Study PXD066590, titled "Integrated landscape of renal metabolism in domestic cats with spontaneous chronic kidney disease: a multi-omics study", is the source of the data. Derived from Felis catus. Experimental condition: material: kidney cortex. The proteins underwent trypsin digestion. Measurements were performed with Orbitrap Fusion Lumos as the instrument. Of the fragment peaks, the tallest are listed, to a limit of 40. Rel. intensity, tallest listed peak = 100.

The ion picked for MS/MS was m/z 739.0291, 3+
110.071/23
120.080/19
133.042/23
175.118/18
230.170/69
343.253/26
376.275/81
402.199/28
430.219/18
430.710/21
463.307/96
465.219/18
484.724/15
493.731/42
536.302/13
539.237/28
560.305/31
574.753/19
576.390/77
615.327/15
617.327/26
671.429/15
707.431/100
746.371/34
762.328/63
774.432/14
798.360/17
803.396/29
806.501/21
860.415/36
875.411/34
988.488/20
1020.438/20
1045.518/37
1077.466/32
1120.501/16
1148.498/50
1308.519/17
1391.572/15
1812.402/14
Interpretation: [+229.1629]-LGC[+57.0215]GEGGC[+57.0215]GAC[+57.0215]TVMLSK[+229.1629]
Match probability: 99%
Mods: a TMT 6/10/11-plex tag on the N-terminus, carbamidomethylation on C3, carbamidomethylation on C8, carbamidomethylation on C11 and a TMT 6/10/11-plex tag on K17
Cleavages seen: 15 of 16
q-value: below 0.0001
Protein match: Xanthine dehydrogenase/oxidase (XDH, Q9MYW6)
Measured neutral mass: 2214.065 Da
Order not shown by the fragments: G2-C3
Fragment ions: 376.275: y1+, 463.307: y2+, 576.390: y3+, 707.431: y4+, 806.501: y5+, 343.253: b1+, 560.305: b3+, 617.327: b4+, 746.371: b5+, 803.396: b6+, 860.415: b7+, 1020.438: b8+, 1077.466: b9+, 1148.498: b10+, 1308.519: b11+, 1391.572: b12-H2O+, 1120.501: a10+, 133.042: immonium C(cam), 230.170: tag ion